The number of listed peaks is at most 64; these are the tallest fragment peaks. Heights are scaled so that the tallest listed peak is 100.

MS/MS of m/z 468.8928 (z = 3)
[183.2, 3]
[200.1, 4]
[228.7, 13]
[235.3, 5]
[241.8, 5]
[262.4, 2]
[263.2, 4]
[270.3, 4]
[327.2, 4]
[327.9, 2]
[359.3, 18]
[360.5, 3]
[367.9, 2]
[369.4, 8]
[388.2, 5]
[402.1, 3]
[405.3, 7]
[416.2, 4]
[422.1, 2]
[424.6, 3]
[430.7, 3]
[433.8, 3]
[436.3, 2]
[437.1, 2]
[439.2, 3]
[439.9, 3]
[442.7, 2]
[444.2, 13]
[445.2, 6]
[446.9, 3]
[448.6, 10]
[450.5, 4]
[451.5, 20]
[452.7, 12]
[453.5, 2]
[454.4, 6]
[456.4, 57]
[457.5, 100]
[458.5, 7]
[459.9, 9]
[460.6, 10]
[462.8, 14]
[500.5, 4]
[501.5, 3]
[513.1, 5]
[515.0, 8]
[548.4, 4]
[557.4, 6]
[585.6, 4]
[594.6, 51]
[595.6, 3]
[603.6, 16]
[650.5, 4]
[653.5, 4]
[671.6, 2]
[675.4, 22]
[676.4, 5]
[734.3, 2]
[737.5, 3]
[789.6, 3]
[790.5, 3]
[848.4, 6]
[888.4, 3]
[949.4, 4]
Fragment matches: 262.4 y2 +SR | 359.3 y3 +P | 456.4 y4 +P | 228.7 y4++ | 557.4 y5 +T | 671.6 y6 +N | 603.6 y10++ | 200.1 b2 +AQ | 734.3 b6 | 367.9 b6++ | 848.4 b7 +N | 949.4 b8 +T | 444.2 y8-H2O++ | 594.6 y10-H2O++ | 515.0 b9-H2O++ | 360.5 y3 M+1
Assignment: AQYHSFNTPPSR
Confidence in the match: 99%
Alternatives: none in contention
Modifications: none; Elemental formula: C62H89N19O19; Monoisotopic mass: 1403.6582 Da; Mass error: -1.2 ppm; Share of listed intensity explained: 37%; Bonds covered: 6 of 11; Neutral mass: 1403.657 Da; Order taken from the database: A1-Q2, Y3-F6, S11-R12

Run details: The study covers Bathymodiolus thermophilus and Bathymodiolus azoricus. Digestion: trypsin. Fragment m/z values are accurate only to about 0.5.